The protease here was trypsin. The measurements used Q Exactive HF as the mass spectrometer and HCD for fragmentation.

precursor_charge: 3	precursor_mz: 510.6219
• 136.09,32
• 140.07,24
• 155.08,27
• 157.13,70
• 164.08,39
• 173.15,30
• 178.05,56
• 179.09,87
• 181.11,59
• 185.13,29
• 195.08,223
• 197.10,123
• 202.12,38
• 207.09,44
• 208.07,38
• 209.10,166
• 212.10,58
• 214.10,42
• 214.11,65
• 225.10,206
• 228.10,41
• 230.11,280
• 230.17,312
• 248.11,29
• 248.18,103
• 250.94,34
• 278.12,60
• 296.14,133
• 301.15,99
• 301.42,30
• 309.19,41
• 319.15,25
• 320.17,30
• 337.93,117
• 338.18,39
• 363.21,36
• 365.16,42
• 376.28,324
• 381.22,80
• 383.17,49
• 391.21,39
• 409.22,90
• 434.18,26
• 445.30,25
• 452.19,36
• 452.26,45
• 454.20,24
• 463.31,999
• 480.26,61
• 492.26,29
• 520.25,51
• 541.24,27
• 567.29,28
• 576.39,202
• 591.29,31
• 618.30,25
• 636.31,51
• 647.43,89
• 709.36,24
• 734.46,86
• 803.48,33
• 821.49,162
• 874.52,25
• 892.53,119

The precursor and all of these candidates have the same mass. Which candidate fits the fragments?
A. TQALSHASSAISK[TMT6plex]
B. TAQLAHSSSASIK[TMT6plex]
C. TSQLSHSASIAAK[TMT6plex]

A fits best. b and y ions matched: 10 for A, 7 for B and 1 for C.

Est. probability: 99%
Assigned peaks: 157.13 AL-CO internal | 181.11 HA-CO internal | 185.13 AL internal | 197.10 SH-CO internal | 202.12 a2 | 207.09 SH-H2O internal | 209.10 HA internal | 212.10 b2-H2O | 225.10 SH internal | 230.11 b2 | 230.17 tag ion | 278.12 SHA-H2O internal | 296.14 SHA internal | 301.15 b3 | 320.17 LSH-H2O internal | 338.18 LSH internal | 376.28 y1 | 383.17 SHAS internal | 409.22 ALSH internal | 445.30 y2-H2O | 463.31 y2 | 576.39 y3 | 647.43 y4 | 709.36 b7 | 734.46 y5 | 803.48 y6-H2O | 821.49 y6 | 874.52 y7-H2O | 892.53 y7